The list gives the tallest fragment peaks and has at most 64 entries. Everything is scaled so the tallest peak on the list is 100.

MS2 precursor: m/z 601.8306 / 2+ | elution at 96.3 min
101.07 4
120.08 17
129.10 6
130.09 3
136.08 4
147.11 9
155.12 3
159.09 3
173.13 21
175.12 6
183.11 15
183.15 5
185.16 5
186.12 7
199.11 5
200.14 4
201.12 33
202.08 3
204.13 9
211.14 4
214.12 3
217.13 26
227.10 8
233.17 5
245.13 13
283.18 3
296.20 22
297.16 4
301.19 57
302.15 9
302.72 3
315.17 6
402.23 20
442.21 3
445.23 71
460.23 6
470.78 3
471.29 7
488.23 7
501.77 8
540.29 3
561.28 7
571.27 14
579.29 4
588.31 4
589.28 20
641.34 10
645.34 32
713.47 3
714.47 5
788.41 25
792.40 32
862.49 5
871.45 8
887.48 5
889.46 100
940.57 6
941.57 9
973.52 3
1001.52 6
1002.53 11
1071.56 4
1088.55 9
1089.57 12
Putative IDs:
* LSLPFGWTPGK	99%
Calculated mass: 1201.6495 Da
Bonds covered: 10 of 10
Protein match: Lactoperoxidase (LPO, P22079)
Position in protein: 172-182
Neutral mass: 1201.647 Da
Assigned peaks: [(889.46, "y8"), (445.23, "y8++"), (301.19, "y3"), (201.12, "b2"), (645.34, "y6"), (792.40, "y7"), (217.13, "internal-PF-CO"), (296.20, "b3-H2O"), (173.13, "a2"), (402.23, "y4"), (589.28, "internal-PFGWT"), (120.08, "imm(F)"), (183.11, "b2-H2O"), (245.13, "internal-PF"), (1089.57, "y10"), (1002.53, "y9"), (302.15, "internal-PFG"), (204.13, "y2"), (147.11, "y1"), (501.77, "y9++"), (871.45, "y8-H2O"), (488.23, "internal-PFGW"), (186.12, "y2-H2O"), (129.10, "y1-H2O"), (183.15, "internal-LP-CO"), (199.11, "internal-TP"), (211.14, "internal-LP"), (1071.56, "y10-H2O"), (588.31, "y5"), (159.09, "imm(W)"), (283.18, "y3-H2O"), (442.21, "internal-GWTP"), (130.09, "y1-NH3")]

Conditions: Sample origin: Homo sapiens. The sample: material: saliva; clinical group: healthy; fraction: 8. Peptides were fragmented with HCD.